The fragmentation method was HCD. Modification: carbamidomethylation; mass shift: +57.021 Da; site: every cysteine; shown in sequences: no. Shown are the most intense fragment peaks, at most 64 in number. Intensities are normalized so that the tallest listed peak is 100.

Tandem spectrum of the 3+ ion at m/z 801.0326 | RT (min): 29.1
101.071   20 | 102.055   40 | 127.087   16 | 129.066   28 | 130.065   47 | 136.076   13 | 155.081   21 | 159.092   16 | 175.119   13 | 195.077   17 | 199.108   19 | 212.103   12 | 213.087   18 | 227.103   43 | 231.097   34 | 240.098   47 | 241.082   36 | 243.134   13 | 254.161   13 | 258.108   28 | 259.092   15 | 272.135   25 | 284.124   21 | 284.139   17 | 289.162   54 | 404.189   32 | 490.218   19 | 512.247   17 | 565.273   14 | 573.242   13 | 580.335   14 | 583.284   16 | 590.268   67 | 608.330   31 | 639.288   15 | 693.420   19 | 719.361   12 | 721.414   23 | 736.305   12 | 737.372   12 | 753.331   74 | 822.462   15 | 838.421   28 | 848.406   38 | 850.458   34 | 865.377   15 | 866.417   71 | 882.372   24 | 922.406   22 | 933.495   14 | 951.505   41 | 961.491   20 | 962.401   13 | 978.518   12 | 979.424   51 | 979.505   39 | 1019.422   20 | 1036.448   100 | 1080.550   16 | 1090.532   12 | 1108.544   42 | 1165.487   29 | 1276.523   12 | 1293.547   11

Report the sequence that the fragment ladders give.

The precursor is at m/z 801.0326, its charge is 3+, and its neutral mass is 2400.076 Da.

Starting from water plus a proton (19.018), the y series reads from the C-terminus:
y2 289.162: +270.144 = a gap (could be N + R, in either order)
y3 404.189: +115.027 = D
y4 590.268: +186.079 = W
y5 753.331: +163.063 = Y
y6 882.372: +129.041 = E
y7 979.424: +97.052 = P
y8 1036.448: +57.024 = G
y9 1165.487: +129.039 = E
y10 1293.547: +128.060 = Q
Delta (MH+ - last y): 1107.54 = an unresolved gap

b series, N-terminal residue first, counted from a proton (1.007):
b2 259.092: +258.085 = a mass that would fit E + E
b4 512.247: +253.155 = a gap (could be P + R, in either order)
b5 583.284: +71.037 = A
b7 866.417: +283.133 = a gap (could be P + W, in either order)
b8 979.505: +113.088 = L/I
b9 1108.544: +129.039 = E

That gives [gap 258.085][gap 253.155]A[gap 283.133]LEQEGPEYWD[gap 270.144]; these steps do not settle the rest. I and L are not distinguished.

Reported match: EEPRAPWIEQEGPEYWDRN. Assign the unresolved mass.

- EE: calculated 258.085, observed 258.085
- PR: calculated 253.154, observed 253.155
- PW: calculated 283.132, observed 283.133
- RN: calculated 270.144, observed 270.144
Peptide mass: 2400.077 Da (calculated).

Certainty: 0.99
Ions assigned: {"immonium Q": 101.071, "a(1)": 102.055, "internal GP-CO": 127.087, "immonium Y": 136.076, "internal GP": 155.081, "immonium W": 159.092, "internal EP-CO": 199.108, "internal EP": 227.103, "a(2)": 231.097, "internal EQ-H2O": 240.098, "b(2)-H2O": 241.082, "internal IE": 243.134, "internal PR": 254.161, "internal EQ": 258.108, "b(2)": 259.092, "y(2)-NH3": 272.135, "internal EGP": 284.124, "internal PW": 284.139, "y(2)": 289.162, "y(3)": 404.189, "y(7)(2+)": 490.218, "b(4)": 512.247, "b(5)-H2O": 565.273, "y(4)-NH3": 573.242, "b(5)": 583.284, "y(4)": 590.268, "internal PRAPW": 608.330, "internal PRAPWI": 721.414, "y(5)-NH3": 736.305, "y(5)": 753.331, "a(7)": 838.421, "b(7)-H2O": 848.406, "b(7)": 866.417, "y(6)": 882.372, "a(8)": 951.505, "b(8)-H2O": 961.491, "y(7)-NH3": 962.401, "y(7)": 979.424, "b(8)": 979.505, "y(8)-NH3": 1019.422, "y(8)": 1036.448, "a(9)": 1080.550, "b(9)-H2O": 1090.532, "b(9)": 1108.544, "y(9)": 1165.487, "y(10)-NH3": 1276.523, "y(10)": 1293.547}